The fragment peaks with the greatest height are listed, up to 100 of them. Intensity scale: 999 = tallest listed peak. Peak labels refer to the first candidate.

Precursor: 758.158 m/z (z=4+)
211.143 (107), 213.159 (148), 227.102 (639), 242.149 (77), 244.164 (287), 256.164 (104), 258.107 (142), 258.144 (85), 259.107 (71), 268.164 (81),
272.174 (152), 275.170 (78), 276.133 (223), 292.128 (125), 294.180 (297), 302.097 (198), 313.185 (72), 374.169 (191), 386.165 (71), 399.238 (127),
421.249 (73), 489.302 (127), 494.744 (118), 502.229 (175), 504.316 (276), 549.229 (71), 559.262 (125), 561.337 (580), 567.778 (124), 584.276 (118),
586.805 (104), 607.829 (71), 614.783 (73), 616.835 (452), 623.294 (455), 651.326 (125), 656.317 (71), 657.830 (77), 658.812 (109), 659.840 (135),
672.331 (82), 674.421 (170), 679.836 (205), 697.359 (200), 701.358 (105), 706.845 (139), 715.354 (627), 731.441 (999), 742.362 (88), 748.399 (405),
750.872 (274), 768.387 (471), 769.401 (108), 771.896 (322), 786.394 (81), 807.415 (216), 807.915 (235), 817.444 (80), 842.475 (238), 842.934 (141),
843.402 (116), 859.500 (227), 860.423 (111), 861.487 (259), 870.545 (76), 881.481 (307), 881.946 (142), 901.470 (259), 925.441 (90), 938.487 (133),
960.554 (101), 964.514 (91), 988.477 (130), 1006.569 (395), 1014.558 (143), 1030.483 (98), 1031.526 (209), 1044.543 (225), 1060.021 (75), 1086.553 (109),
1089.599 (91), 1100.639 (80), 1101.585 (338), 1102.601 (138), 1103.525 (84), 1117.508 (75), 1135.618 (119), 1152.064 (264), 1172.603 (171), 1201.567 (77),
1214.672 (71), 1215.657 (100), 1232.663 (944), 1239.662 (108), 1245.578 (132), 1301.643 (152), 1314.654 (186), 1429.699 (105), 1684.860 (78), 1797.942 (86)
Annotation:
294.18 y2 +FK
504.32 y4 +PL
561.34 y5 +G
674.42 y6 +L
731.44 y7 +G
859.50 y8 +Q
1006.57 y9 +F
1135.62 y10 +E
1232.66 y11 +P
616.84 y11^2
881.48 b8
1044.54 b9 +Y
1172.60 b10 +Q
586.81 b10^2
1301.64 b11 +E
651.33 b11^2
1429.70 b12 +Q
715.35 b12^2
771.90 b13^2 +L
807.42 b14^2 +A
1684.86 b15 +A
842.93 b15^2
1797.94 b16 +I
842.48 y8-NH3
607.83 y11-H2O^2
706.85 b12-NH3^2
211.14 int IP
227.10 int PE
242.15 int QL
256.16 int LAA
258.11 int QE
268.16 int LGP
276.13 int FQ
292.13 int YQ
313.19 int QLA
374.17 int PEF
386.17 int QEQ
502.23 int PEFQ
549.23 int YQEQ
584.28 int PSRQD
672.33 int PEFQGL
697.36 int PSRQDI
807.92 b14^2 13C
Candidates, best first:
- LAPSRQDIYQEQLAAIPEFQGLGPLFK - confident
Formula: C140H217N35O40
Calculated mass: 3028.6022 Da
Intensity explained: 55%
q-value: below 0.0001
Observed mass: 3028.603 Da
Order not shown by the fragments: L1-I8, P24-L25, F26-K27
Probable second peptide in the scan: LVWIESDKDVEVLMQTLQK [z=3] - b2 213.16, y2 275.17, b3 399.24, y4 489.30, y6 748.40, y7 861.49, y8 960.55, y9 1089.60, b11 1314.65

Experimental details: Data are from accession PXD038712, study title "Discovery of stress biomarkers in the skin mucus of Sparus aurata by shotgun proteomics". Organism: Sparus aurata. Sample details: material: skin mucus; treatment: hypoxia. Digestion protease: trypsin. MS instrument: Q Exactive.